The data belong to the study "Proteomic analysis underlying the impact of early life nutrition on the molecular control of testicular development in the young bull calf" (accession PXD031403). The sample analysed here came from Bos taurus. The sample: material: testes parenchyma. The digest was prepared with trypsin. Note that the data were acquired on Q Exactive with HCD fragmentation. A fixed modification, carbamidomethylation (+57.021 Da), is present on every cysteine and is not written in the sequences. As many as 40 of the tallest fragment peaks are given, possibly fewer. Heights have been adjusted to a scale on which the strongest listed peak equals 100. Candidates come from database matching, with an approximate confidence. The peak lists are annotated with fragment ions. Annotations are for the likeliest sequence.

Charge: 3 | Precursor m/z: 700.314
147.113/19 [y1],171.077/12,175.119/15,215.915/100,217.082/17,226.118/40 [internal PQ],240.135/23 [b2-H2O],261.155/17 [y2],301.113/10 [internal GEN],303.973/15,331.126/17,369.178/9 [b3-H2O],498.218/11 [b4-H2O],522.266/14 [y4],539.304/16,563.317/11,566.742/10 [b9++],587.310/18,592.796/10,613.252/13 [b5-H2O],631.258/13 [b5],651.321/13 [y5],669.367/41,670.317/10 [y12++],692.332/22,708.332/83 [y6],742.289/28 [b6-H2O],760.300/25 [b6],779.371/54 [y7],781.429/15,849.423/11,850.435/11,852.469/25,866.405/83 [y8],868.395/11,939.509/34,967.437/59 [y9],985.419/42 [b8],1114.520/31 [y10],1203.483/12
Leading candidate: EKEEDEPQFTSAGENFNK
Conf.: 99%
Modifications: none; Elemental formula: C89H131N23O36; Calculated monoisotopic mass: 2097.9127 Da; Share of listed intensity explained: 60%; Backbone bonds with an ion: 11 of 17; From protein: Cytosol aminopeptidase (LAP3, P00727); Position in protein: 44-61